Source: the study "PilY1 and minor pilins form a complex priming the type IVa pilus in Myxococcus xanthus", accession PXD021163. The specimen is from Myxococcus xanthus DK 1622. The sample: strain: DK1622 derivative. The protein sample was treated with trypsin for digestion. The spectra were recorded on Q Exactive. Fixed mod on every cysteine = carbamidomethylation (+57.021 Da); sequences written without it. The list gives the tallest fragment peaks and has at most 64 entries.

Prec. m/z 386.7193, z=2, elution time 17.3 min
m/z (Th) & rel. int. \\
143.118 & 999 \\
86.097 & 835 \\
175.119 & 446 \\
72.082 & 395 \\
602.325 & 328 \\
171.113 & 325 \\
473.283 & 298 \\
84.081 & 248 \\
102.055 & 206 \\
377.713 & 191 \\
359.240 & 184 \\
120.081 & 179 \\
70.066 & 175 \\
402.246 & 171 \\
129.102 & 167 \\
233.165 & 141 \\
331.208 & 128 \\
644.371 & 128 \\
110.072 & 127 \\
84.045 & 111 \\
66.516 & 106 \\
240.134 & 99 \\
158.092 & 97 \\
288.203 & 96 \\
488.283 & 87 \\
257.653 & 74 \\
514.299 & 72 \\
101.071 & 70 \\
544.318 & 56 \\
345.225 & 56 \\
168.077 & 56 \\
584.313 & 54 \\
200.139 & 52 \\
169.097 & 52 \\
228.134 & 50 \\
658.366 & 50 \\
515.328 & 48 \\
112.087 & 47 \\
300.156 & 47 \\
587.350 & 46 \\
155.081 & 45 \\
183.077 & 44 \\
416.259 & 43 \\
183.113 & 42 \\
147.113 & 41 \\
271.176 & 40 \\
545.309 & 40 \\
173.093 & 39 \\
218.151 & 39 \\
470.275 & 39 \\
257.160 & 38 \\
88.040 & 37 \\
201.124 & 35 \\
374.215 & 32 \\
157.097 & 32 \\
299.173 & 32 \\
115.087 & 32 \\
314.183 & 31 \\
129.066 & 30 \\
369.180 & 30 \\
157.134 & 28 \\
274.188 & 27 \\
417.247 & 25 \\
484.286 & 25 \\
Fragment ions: {"y1": 175.119, "y2": 274.188, "y3": 331.208, "y4": 402.246, "y5": 473.283, "y6": 602.325, "b2": 171.113, "b3": 300.156, "y1-17": 158.092, "y2-17": 257.160, "y3-17": 314.183, "y6-18": 584.313, "a2": 143.118, "p-18^2": 377.713, "internal AG-28": 101.071, "internal AG": 129.066, "internal GV-28": 129.102, "internal GV": 157.097, "internal AGV": 228.134, "internal AAGV": 299.173, "imm(V)": 72.082, "imm(E-18)": 84.045, "imm(L/I)": 86.097, "imm(E)": 102.055, "imm(R-17)": 112.087}
Proposed sequence: GLEAAGVR
Conf.: 99%
Mods: none
Elemental formula: C32H57N11O11
Monoisotopic mass: 771.4239 Da
Matched intensity: 65%
Bonds covered: 6 of 7
Protein match: 2,3,4,5-tetrahydropyridine-2-carboxylate N-succinyltransferase (MXAN_6779, Q1CXH7)
Protein's organism: Myxococcus xanthus
Order not shown by the fragments: G1-L2